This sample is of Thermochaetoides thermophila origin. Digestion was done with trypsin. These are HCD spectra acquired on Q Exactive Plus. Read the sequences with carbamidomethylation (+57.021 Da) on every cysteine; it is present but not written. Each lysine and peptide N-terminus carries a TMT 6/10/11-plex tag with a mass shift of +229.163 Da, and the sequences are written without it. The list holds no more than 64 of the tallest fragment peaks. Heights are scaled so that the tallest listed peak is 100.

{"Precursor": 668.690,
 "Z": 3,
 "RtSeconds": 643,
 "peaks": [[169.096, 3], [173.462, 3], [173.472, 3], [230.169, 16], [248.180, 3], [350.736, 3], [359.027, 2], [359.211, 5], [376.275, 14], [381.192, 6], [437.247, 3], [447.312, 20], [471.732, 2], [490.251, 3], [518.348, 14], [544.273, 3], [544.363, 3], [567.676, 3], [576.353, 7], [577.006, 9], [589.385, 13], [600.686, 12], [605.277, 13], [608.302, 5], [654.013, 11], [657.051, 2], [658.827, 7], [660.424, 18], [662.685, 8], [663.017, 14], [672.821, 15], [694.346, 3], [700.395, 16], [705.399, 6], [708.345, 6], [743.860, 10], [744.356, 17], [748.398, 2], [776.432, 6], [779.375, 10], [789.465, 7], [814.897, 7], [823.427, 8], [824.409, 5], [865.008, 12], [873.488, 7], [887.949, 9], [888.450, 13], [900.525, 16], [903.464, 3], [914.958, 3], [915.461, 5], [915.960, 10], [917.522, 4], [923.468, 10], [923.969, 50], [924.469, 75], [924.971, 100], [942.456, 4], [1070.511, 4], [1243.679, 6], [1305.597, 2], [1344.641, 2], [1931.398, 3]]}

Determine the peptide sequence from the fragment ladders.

The 3+ precursor ion, m/z 668.690, has neutral mass 2003.048 Da.

y series read C-terminus first; origin at water plus a proton (19.018):
y1 376.275: +357.257 = K(+229.16)
y2 447.312: +71.037 = A
y3 518.348: +71.036 = A
y4 589.385: +71.037 = A
y5 660.424: +71.039 = A
y6 789.465: +129.041 = E
y7 917.522: +128.057 = Q
y? 1243.679: +326.157 = an unassigned stretch
From the last y ion to the whole peptide (MH+): 760.38 = an unassigned stretch

b fragments, read from the N-terminus, starting with one proton (1.007):
b1 359.211: +358.204 = E with the terminal +229.16
b2 490.251: +131.040 = M
b3 605.277: +115.026 = D
b? 1344.641: +739.364 = an unassigned stretch

From b 605.277, y 1243.679 and the neutral mass: 156.11 = R

The steps fix EMDR[326.157]QEAAAAK, where a mass stands for residues that they leave open.

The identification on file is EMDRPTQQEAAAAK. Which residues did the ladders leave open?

326.157 = PTQ (calculated 326.159)
The peptide's calculated mass is 2003.051 Da.

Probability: 99%
Annotated peaks: 230.169 (intact tag), 359.211 (b1), 376.275 (y1), 381.192 (b4++), 447.312 (y2), 471.732 (b6-NH3++), 490.251 (b2), 518.348 (y3), 544.273 (b7++), 589.385 (y4), 605.277 (b3), 608.302 (b8++), 660.424 (y5), 662.685 (p-H2O+++), 663.017 (p-NH3+++), 672.821 (b9++), 700.395 (y11++), 708.345 (b10++), 743.860 (b11++), 744.356 (b4-NH3), 779.375 (b12++), 789.465 (y6), 814.897 (b13++), 823.427 (y13++), 917.522 (y7), 942.456 (b6-NH3), 1070.511 (b7-NH3), 1243.679 (y10), 1344.641 (b9)